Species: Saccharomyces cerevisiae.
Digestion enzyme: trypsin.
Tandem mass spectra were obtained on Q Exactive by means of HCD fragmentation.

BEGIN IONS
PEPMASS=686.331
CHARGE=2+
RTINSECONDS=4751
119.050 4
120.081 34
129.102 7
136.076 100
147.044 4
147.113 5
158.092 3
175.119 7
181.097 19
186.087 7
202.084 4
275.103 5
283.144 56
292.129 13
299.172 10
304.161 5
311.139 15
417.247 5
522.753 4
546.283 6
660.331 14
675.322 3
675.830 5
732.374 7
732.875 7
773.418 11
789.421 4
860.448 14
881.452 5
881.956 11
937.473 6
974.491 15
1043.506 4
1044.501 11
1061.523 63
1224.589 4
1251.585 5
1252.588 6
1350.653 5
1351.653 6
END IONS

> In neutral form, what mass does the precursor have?
The neutral mass is 1370.647 Da, from (m/z − 1.00728) × 2.

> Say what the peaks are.
175.119 y1 +R | 304.161 y2 +E | 417.247 y3 +I | 546.283 y4 +E | 660.331 y5 +N | 773.418 y6 +L | 860.448 y7 +S | 974.491 y8 +N | 1061.523 y9 +S | 1224.589 y10 +Y | 311.139 b2 +FY | 158.092 y1-NH3 | 1043.506 y9-H2O | 1044.501 y9-NH3 | 522.753 y9-NH3²⁺ | 283.144 a2 | 202.084 internal SN | 120.081 immonium F | 136.076 immonium Y

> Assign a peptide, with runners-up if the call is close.
FYSNSLNEIER, confident